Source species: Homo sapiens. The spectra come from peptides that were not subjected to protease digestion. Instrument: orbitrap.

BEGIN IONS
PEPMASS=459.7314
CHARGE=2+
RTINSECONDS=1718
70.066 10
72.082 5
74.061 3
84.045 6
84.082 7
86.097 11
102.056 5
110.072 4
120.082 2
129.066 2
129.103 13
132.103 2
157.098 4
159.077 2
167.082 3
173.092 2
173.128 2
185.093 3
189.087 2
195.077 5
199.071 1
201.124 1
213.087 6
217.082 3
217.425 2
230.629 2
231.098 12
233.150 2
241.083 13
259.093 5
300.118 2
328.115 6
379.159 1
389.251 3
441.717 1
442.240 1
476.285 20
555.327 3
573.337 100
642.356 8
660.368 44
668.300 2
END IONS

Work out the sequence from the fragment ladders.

The neutral mass of the precursor (m/z 459.7314, 2+) is 917.448 Da.

From a start of water plus a proton (19.018), the y ions read from the C-terminal end:
y1 132.103: +113.085 = L/I
y2 233.150: +101.047 = T
y3 389.251: +156.101 = R
y4 476.285: +87.034 = S
y5 573.337: +97.052 = P
y6 660.368: +87.031 = S
From the last y ion to the whole peptide (MH+): 258.09 = perhaps E + E

Together the steps give <258.09>SPSRTL, with each open stretch written as its mass. I and L are not distinguished.

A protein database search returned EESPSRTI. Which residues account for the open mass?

258.09: EE, 258.085 by calculation
Whole peptide: calculated 917.445 Da, measured 917.448.

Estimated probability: 99%
What each peak is:
ion	m/z
y(5)	573.337
y(6)	660.368
y(4)	476.285
b(2)-H2O	241.083
a(2)	231.098
imm(L/I)	86.097
imm(P)	70.066
y(6)-H2O	642.356
imm(E-H2O)	84.045
b(3)-H2O	328.115
b(2)	259.093
a(1)	102.056
internal SP-CO	157.098
y(3)	389.251
internal ES	217.082
imm(T)	74.061
internal SP	185.093
y(5)-H2O	555.327
internal SP-H2O	167.082
y(1)	132.103
b(6)-H2O	668.300
internal ES-CO	189.087
y(2)	233.150
internal PSRT	442.240
internal ES-H2O	199.071